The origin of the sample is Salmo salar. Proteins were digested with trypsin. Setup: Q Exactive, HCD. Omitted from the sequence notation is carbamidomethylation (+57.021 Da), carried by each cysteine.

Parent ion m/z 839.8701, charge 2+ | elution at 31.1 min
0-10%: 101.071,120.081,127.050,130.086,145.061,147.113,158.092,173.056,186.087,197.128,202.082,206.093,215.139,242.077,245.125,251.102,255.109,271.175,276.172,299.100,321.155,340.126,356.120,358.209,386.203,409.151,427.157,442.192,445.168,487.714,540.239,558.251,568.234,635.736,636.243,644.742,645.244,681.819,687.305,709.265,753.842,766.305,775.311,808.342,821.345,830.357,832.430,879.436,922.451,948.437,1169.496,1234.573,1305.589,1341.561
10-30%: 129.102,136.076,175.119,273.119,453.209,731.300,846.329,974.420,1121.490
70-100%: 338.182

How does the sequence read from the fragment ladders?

The precursor m/z of 839.8701 at charge 2+ translates to a neutral mass of 1677.726 Da.

y series, reading in from the C-terminus, initial value water plus a proton (19.018):
y1 175.119: +156.101 = R
y2 338.182: +163.063 = Y
y3 453.209: +115.027 = D
y4 568.234: +115.025 = D
y5 731.300: +163.066 = Y
y6 846.329: +115.029 = D
y7 974.420: +128.091 = K
y8 1121.490: +147.070 = F
y9 1234.573: +113.083 = L/I
Last y -> MH+ (whole peptide): 444.16 = residues left unassigned

Stepping through the b ions from the N-terminus, beginning from a proton (1.007):
b2 173.056: +172.049 = a gap that may be D + G (this step gives no order)
b? 445.168: +272.112 = residues left unassigned
b? 558.251: +113.083 = L/I
b? 948.437: +390.186 = residues left unassigned
b? 1341.561: +393.124 = residues left unassigned
Subtracting water and the last b ion from MH+: 319.16 = a gap that may be R + Y (this step gives no order)

The steps fix [gap 172.049][gap 272.112]LFKDYDDYR, where a mass stands for residues that they leave open. Read L as L or I.

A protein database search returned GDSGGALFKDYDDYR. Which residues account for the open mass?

172.049 Da is GD, whose residues add up to 172.048.
272.112 Da is SGGA, whose residues add up to 272.112.
Its calculated mass is 1677.727 Da, and the precursor gives 1677.726.

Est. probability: 99%
Fragment matches: 120.081 [imm F] | 136.076 [imm Y] | 145.061 [a2] | 158.092 [y1-NH3] | 173.056 [b2] | 175.119 [y1] | 186.087 [int(GGA)] | 202.082 [int(SGG)] | 242.077 [b3-H2O] | 273.119 [int(SGGA)] | 276.172 [int(FK)] | 299.100 [b4-H2O] | 321.155 [y2-NH3] | 338.182 [y2] | 356.120 [b5-H2O] | 427.157 [b6-H2O] | 445.168 [b6] | 453.209 [y3] | 487.714 [y7(2+)] | 540.239 [b7-H2O] | 558.251 [b7] | 568.234 [y4] | 681.819 [y11(2+)] | 687.305 [b8-H2O] | 731.300 [y5] | 753.842 [y13(2+)] | 846.329 [y6] | 948.437 [b10] | 974.420 [y7] | 1121.490 [y8] | 1234.573 [y9] | 1341.561 [b13]